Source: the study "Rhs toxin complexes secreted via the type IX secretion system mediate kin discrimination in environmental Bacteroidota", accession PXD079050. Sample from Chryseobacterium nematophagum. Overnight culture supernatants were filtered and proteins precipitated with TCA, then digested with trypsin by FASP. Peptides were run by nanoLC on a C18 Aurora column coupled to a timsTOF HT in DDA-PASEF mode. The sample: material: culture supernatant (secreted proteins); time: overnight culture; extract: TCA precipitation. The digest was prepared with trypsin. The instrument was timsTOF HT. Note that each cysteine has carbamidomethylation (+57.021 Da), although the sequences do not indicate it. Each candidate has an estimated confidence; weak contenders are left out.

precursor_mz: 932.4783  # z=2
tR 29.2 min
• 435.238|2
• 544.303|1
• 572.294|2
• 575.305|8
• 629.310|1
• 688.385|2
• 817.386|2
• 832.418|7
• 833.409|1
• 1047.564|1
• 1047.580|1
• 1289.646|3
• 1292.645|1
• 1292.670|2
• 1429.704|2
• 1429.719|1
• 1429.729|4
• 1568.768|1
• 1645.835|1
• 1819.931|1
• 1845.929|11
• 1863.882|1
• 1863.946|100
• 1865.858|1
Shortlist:
  VTPHHGGMPYVLPTETK (prob. 90%)
Formula: C84H130N22O24S; Error: +3.8 ppm; Backbone bonds with an ion: 7 of 16; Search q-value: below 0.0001; Organism: Chryseobacterium nematophagum; Order not shown by the fragments: V1-T2, P3-H4, G7-M8, P9-V11, P13-K17
Peak annotations: 435.24 (b4); 544.30 (a5); 572.29 (b5); 575.31 (y5); 629.31 (b6); 688.39 (y6); 817.39 (b8); 832.42 (y15++); 1047.56 (y9); 1289.65 (b12); 1292.65 (y12); 1429.72 (y13); 1645.84 (y15-H2O); 1863.95 (precursor)